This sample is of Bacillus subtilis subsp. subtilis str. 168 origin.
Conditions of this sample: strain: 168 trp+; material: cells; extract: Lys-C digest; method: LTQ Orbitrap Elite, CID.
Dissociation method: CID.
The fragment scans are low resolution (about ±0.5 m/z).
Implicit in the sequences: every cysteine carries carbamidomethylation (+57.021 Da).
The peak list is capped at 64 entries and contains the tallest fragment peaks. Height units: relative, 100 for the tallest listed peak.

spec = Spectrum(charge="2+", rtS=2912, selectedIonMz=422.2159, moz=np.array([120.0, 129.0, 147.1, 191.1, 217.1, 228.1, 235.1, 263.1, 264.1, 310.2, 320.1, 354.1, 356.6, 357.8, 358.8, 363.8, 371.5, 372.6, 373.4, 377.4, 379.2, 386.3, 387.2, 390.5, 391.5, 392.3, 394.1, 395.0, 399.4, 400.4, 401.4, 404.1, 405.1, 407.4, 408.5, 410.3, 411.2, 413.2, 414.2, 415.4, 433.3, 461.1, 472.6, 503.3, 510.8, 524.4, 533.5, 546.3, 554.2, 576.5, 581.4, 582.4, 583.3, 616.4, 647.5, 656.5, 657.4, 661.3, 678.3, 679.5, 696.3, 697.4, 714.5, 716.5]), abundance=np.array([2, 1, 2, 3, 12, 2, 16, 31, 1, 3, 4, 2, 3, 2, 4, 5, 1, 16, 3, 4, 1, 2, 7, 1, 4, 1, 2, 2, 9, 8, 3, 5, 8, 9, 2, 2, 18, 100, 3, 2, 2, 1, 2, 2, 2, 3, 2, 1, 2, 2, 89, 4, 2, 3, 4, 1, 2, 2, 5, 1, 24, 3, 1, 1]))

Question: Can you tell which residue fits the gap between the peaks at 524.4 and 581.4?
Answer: Gap 57.0: glycine (G), residue mass 57.0.

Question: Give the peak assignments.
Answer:
310.2: y2 +YK
411.2: y3 +T
524.4: y4 +I
581.4: y5 +G
696.3: y6 +D
263.1: b2 +FD
320.1: b3 +G
433.3: b4 +I
678.3: y6-H2O
235.1: a2
413.2: prec-H2O^2
582.4: y5 13C
679.5: y6-H2O 13C

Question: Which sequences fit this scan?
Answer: FDGITYK
Assignment confidence: 99%

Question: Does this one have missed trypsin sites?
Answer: Zero missed sites.

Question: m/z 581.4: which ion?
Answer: The annotation at m/z 581.4 is y5, which stands for the last 5 residues (GITYK), charge 1+.

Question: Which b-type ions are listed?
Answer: b2, b3 and b4.